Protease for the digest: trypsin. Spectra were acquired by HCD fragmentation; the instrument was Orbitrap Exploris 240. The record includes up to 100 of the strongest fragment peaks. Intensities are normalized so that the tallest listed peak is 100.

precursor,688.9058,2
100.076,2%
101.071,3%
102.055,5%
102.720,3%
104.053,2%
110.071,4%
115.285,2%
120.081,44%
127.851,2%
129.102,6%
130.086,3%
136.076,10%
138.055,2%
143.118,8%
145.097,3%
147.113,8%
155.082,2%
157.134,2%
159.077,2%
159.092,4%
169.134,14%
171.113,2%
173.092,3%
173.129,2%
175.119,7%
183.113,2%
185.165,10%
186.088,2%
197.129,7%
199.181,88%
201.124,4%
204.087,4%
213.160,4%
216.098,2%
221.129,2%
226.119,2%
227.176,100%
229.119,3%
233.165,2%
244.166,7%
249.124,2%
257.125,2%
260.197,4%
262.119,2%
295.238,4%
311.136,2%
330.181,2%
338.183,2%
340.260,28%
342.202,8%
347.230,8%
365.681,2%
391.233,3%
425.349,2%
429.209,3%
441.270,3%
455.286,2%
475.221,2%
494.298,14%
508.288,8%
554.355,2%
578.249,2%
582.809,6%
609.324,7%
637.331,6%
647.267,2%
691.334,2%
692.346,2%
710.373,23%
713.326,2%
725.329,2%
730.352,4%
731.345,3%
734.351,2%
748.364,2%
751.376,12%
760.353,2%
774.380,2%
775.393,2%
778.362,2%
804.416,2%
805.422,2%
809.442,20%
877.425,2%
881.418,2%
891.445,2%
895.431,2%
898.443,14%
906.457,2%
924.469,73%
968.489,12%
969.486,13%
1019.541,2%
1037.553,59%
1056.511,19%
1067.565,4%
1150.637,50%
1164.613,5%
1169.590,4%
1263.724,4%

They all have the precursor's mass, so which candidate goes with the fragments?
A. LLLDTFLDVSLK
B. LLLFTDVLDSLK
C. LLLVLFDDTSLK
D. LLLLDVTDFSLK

Answer: D
b and y ions that find a matching peak: 9 for A, 8 for B, 8 for C and 13 for D.

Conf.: 0.99
Peaks accounted for: y1 +K = 147.113, y2 +L = 260.197, y3 +S = 347.230, y4 +F = 494.298, y5 +D = 609.324, y6 +T = 710.373, y7 +V = 809.442, y8 +D = 924.469, y9 +L = 1037.553, y10 +L = 1150.637, y11 +L = 1263.724, b2 +LL = 227.176, b3 +L = 340.260, y1-H2O = 129.102, y1-NH3 = 130.086, y8-H2O = 906.457, y9-H2O = 1019.541, a2 = 199.181, internal-VT-CO = 173.129, internal-VT-H2O = 183.113, internal-VT = 201.124, internal-LD = 229.119, internal-LLD = 342.202, internal-LLDV = 441.270, internal-LLLD = 455.286, F immonium = 120.081